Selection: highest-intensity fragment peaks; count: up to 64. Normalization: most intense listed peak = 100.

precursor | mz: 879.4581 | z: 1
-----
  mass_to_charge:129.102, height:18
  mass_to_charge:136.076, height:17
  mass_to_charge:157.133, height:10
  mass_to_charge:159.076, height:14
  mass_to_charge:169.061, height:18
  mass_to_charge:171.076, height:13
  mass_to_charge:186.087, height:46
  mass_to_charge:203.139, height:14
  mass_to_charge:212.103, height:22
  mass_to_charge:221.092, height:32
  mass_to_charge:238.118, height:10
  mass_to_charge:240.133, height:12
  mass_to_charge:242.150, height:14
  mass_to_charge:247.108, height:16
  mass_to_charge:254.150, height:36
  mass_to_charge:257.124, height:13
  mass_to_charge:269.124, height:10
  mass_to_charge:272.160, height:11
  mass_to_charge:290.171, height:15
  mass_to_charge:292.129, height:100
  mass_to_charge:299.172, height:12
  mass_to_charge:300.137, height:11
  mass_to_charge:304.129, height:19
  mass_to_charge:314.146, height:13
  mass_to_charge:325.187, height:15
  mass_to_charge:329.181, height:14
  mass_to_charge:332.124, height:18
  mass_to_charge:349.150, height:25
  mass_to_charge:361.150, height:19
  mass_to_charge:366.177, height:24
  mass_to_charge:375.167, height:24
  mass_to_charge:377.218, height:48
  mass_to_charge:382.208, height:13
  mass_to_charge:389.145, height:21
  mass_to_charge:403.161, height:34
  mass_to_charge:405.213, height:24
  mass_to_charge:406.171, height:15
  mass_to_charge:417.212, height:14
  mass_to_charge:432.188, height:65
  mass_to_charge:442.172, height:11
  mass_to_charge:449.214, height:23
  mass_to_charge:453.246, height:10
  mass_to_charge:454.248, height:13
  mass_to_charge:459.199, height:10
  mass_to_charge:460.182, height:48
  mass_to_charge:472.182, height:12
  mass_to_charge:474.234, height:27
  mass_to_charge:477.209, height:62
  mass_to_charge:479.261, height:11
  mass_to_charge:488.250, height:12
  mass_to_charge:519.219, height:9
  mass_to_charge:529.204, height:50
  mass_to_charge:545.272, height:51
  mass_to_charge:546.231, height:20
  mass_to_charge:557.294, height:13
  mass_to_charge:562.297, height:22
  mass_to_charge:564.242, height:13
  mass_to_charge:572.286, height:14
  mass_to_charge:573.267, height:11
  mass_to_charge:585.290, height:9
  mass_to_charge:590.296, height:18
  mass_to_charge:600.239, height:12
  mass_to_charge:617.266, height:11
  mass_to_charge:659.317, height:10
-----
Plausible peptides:
1. GQYGAISAL: near certain
PTMs: none; Calculated mass: 878.4498 Da; Mass error: +1.2 ppm; Intensity explained: 39%; Bond coverage: 6 of 8; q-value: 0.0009; From protein: Vacuolar protein sorting-associated protein 8 homolog (VPS8, Q8N3P4); Position in protein: 197-205; Protein's organism: Homo sapiens; Neutral mass: 878.451 Da
Peak identities: y2 203.139, y3 290.171, b2 186.087, b3 349.150, b4 406.171, b5 477.209, b6 590.296, y3-H2O 272.160, b4-NH3 389.145, b5-H2O 459.199, b5-NH3 460.182, b6-H2O 572.286, b6-NH3 573.267, b7-H2O 659.317, a5 449.214, a6 562.297, internal GAI 242.150, internal YGA 292.129, internal GAIS 329.181, internal YGAI 405.213, immonium Y 136.076

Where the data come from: Derived from Homo sapiens. The analysis was done without digesting the sample with a protease. Setup: Orbitrap Fusion Lumos, HCD.